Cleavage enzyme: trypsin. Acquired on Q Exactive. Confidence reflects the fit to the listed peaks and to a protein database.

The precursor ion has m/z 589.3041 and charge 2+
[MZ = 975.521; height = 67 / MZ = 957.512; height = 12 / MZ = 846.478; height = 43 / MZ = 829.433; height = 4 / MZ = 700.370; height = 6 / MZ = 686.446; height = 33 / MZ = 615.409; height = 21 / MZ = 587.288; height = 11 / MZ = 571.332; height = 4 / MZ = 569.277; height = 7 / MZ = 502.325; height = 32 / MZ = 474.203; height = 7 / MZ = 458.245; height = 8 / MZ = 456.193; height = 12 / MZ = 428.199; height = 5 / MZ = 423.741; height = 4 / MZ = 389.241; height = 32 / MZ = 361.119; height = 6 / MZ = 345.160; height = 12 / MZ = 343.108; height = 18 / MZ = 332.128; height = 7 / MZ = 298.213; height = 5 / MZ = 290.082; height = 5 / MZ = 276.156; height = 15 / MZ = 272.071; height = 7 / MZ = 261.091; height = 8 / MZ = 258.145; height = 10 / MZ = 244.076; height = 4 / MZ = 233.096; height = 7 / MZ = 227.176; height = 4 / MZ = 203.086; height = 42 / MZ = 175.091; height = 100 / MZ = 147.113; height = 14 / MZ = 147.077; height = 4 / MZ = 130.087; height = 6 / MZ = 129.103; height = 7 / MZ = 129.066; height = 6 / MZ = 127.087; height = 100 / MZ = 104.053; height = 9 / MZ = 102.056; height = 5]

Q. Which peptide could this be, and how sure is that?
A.
1. AMEC(+57.02)ALLLEK, probability 0.99

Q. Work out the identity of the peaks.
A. 147.113 y1+, 276.156 y2+, 389.241 y3+, 502.325 y4+, 615.409 y5+, 686.446 y6+, 846.478 y7+, 423.741 y7++, 975.521 y8+, 203.086 b2+, 332.128 b3+, 129.103 y1-H2O+, 130.087 y1-NH3+, 258.145 y2-H2O+, 957.512 y8-H2O+, 175.091 a2+, 227.176 int. LL, 233.096 int. ME-CO, 261.091 int. ME, 272.071 int. EC(+57.02)-H2O, 290.082 int. EC(+57.02), 298.213 int. ALL, 343.108 int. EC(+57.02)A-H2O, 345.160 int. C(+57.02)AL, 361.119 int. EC(+57.02)A, 458.245 int. C(+57.02)ALL, 474.203 int. EC(+57.02)AL, 102.056 immonium E, 104.053 immonium M